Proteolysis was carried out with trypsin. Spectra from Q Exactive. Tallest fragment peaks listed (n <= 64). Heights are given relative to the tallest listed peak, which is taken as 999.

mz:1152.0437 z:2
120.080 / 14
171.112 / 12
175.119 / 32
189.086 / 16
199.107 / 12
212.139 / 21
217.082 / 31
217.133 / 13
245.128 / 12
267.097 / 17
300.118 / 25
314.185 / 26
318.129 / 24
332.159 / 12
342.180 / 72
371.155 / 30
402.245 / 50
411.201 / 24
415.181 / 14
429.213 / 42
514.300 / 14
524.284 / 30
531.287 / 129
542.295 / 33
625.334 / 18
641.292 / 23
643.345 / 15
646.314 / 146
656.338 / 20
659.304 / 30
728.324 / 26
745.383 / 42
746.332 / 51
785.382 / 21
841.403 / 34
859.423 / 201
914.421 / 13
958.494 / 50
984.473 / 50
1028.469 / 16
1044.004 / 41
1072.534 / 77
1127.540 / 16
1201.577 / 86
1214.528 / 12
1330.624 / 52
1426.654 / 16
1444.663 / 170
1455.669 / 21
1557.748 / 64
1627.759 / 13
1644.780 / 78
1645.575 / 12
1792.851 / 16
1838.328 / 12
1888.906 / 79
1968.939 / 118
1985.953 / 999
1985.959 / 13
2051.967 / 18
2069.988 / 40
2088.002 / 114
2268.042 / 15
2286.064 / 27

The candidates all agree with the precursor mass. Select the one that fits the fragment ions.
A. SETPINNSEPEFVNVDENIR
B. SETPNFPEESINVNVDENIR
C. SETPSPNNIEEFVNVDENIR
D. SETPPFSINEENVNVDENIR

Option D: SETPPFSINEENVNVDENIR. Matched b and y fragment ions: 14 for A, 15 for B, 14 for C and 21 for D.

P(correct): 0.99
Peak assignments: 859.423 is b8 | 1444.663 is b13 | 646.314 is y5 | 531.287 is y4 | 1968.939 is y17-NH3 | 1201.577 is y10 | 1888.906 is y16 | 1644.780 is y14 | 1072.534 is y9 | 342.180 is int. PPF | 1557.748 is y13 | 1330.624 is y11 | 746.332 is b7 | 402.245 is y3 | 958.494 is y8 | 984.473 is y17-H2O²⁺ | 745.383 is y6 | 429.213 is int. PPFS | 1044.004 is y18²⁺ | 2069.988 is y18-NH3 | 841.403 is b8-H2O | 542.295 is int. PPFSI | 175.119 is y1 | 217.082 is b2 | 659.304 is b6 | 728.324 is b7-H2O | 300.118 is b3-H2O | 318.129 is b3 | 641.292 is b6-H2O | 656.338 is int. PPFSIN | 1426.654 is b13-H2O | 189.086 is a2 | 120.080 is Imm-F | 415.181 is b4 | 217.133 is int. PF-CO | 1985.959 is y17 | 1627.759 is y14-NH3 | 199.107 is int. TP | 245.128 is int. PF | 171.112 is int. TP-CO | 332.159 is int. PFS | 1214.528 is b11-NH3